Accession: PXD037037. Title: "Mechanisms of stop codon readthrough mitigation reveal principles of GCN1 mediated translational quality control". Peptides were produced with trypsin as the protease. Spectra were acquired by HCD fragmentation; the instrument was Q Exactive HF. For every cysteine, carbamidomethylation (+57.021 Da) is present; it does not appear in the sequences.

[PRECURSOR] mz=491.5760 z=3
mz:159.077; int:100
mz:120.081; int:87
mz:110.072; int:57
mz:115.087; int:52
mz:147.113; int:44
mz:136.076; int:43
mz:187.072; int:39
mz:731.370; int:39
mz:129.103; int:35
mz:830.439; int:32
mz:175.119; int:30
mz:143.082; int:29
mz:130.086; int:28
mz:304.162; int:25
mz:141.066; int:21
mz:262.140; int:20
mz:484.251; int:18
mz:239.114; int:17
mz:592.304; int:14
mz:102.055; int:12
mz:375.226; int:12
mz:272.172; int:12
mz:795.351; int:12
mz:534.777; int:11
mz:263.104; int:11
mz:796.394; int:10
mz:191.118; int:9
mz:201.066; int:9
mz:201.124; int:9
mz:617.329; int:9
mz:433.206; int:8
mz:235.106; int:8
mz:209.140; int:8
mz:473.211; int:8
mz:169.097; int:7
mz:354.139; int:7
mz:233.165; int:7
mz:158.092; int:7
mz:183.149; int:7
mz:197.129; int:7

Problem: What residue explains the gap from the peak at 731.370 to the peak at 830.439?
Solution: Between the peaks lies a gap of 99.069, matching valine (V), for which the residue mass is 99.068.

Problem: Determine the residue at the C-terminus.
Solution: R (arginine).

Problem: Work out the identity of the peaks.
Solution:
ion	m/z
immonium E	102.055
immonium H	110.072
a2	115.087
immonium F	120.081
b2	143.082
y1-NH3	158.092
y1	175.119
int(FD-CO)	235.106
int(TH)	239.114
int(FD)	263.104
y2	304.162
int(DTH)	354.139
y3	433.206
y8++	484.251
y9++	534.777
y5	617.329
y6	731.370
y7	830.439

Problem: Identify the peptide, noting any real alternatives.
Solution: AAFDTHVNALEER (confidence 0.99)

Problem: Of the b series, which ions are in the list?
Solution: b2.